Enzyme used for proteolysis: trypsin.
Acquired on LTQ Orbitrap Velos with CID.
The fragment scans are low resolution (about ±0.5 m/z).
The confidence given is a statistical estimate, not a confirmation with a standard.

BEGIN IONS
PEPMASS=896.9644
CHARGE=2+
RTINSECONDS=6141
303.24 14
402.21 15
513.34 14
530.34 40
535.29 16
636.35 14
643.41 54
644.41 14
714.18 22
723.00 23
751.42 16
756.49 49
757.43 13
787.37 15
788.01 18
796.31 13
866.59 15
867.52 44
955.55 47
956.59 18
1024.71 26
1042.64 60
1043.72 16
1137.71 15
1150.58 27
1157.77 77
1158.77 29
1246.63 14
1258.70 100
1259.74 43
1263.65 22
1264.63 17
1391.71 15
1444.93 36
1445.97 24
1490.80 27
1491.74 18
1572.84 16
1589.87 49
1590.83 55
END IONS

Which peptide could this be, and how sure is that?
SNFWTDSAQIIQVVGK [0.99]

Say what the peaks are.
y3 303.24
y4 402.21
y5-NH3 513.34
y5 530.34
b4 535.29
b5 636.35
y6 643.41
y6 iso1 644.41
y13^2 723.00
b6 751.42
y7 756.49
y7 iso1 757.43
y14^2 796.31
y8-H2O 866.59
y8-NH3 867.52
y9 955.55
y9 iso1 956.59
y10-H2O 1024.71
y10 1042.64
y10 iso1 1043.72
b10 1150.58
y11 1157.77
y11 iso1 1158.77
b11-NH3 1246.63
y12 1258.70
y12 iso1 1259.74
b11 1263.65
b11 iso1 1264.63
b12 1391.71
y13 1444.93
y13 iso1 1445.97
b13 1490.80
b13 iso1 1491.74
b14-NH3 1572.84
b14 1589.87
b14 iso1 1590.83

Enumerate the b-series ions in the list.
b4, b5, b6, b10, b11, b12, b13 and b14.

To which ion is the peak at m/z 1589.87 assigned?
At m/z 1589.87 the ion is b14, which denotes the first 14 residues (SNFWTDSAQIIQVV), charge 1+.

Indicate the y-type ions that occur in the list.
y3, y4, y5, y6, y7, y9, y10, y11, y12, y13 and y14.

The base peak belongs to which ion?
mz=1258.70; ion=y12; description=the last 12 residues (TDSAQIIQVVGK), charge 1+